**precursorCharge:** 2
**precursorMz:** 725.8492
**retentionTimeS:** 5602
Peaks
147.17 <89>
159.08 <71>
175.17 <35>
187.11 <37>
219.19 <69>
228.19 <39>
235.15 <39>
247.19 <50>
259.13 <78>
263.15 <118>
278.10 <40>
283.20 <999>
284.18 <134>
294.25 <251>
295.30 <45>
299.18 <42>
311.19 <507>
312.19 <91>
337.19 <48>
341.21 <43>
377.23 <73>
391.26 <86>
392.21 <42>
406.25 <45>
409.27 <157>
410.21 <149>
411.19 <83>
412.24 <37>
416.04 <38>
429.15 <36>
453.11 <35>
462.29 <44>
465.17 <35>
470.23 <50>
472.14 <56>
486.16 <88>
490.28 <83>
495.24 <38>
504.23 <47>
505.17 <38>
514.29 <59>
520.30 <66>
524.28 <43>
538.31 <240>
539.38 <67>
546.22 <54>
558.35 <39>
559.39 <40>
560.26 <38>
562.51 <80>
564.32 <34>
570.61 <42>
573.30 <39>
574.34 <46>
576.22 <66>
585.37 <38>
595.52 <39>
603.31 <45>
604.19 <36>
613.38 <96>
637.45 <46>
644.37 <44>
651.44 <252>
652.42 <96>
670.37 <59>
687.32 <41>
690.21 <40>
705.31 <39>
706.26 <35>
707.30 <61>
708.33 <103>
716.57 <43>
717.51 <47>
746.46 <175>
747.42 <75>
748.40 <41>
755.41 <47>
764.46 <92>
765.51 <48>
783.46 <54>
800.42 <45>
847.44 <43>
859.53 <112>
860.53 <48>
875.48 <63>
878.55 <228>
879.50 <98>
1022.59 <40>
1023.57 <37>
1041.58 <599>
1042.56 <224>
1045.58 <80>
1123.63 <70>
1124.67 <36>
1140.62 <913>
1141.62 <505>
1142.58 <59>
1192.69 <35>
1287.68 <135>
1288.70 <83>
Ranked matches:
1. YFVM[Dioxidation]NLIEDFK | 0.90
PTMs: dioxidation on M4 | Cleavages seen: 10 of 10 | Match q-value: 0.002
Peaks accounted for: {"a2": 283.20, "y9": 1140.62, "y8": 1041.58, "b2": 311.19, "y9 M+1": 1141.62, "y5": 651.44, "y2": 294.25, "y4": 538.31, "y7": 878.55, "b8": 1042.56, "y6-H2O": 746.46, "y3": 409.27, "y10": 1287.68, "y7 M+1": 879.50, "y5 M+1": 652.42, "y6": 764.46, "y1": 147.17, "y3-H2O": 391.26, "y10 M+1": 1288.70, "y9-NH3": 1123.63, "y4 M+1": 539.38, "y4-H2O": 520.30, "b5-NH3": 670.37, "b6-NH3": 783.46, "y6 M+1": 765.51, "b6": 800.42, "b5": 687.32, "b4": 573.30, "y9-NH3 M+1": 1124.67}

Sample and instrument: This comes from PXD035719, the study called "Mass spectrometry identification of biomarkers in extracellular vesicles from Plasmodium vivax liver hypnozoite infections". Digestion was done with trypsin. Fragmentation: HCD; instrument: Orbitrap Fusion Lumos. MS2 resolution: low (0.5 m/z tolerance).